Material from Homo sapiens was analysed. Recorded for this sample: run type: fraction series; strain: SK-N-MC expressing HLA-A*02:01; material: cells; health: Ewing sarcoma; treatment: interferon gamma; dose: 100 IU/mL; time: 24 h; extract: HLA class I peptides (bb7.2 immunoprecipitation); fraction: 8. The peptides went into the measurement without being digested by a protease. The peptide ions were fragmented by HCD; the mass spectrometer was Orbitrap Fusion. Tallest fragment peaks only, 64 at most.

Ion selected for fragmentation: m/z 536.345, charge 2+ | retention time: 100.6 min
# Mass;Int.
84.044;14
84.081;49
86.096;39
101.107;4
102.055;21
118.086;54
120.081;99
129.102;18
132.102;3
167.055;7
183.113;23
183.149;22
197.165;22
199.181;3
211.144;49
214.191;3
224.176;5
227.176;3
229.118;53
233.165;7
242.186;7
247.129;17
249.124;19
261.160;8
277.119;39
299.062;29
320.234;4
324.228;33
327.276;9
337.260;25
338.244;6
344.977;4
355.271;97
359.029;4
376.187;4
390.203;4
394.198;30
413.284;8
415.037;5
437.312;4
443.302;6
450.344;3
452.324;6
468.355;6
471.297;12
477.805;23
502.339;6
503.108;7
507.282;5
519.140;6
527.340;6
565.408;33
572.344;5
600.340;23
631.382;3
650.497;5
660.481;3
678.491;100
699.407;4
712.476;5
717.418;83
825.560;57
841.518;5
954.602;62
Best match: KLIPLIFEV [0.99]
Modifications: none; Theoretical neutral mass: 1070.6740 Da; Intensity explained: 87%; Bond coverage: 7 of 8; Organism: Homo sapiens; Residues the ladder does not order: K1-L2
Ion assignments: 84.044 imm E-H2O; 84.081 imm K-NH3; 86.096 imm L/I; 101.107 a1; 102.055 imm E; 118.086 y1; 120.081 imm F; 183.149 internal IP-CO; 199.181 internal LI-CO; 211.144 internal IP; 214.191 a2; 224.176 b2-H2O; 227.176 internal LI; 229.118 y2-H2O; 233.165 internal IF-CO; 242.186 b2; 247.129 y2; 249.124 internal FE-CO; 261.160 internal IF; 277.119 internal FE; 324.228 internal LIP; 327.276 a3; 337.260 b3-H2O; 338.244 b3-NH3; 355.271 b3; 376.187 y3-H2O; 390.203 internal IFE; 394.198 y3; 413.284 b7²⁺; 437.312 internal LIPL; 452.324 b4; 471.297 internal PLIF; 477.805 b8²⁺; 507.282 y4; 527.340 precursor-H2O²⁺; 565.408 b5; 600.340 internal PLIFE; 650.497 a6; 660.481 b6-H2O; 678.491 b6; 699.407 y6-H2O; 717.418 y6; 825.560 b7; 954.602 b8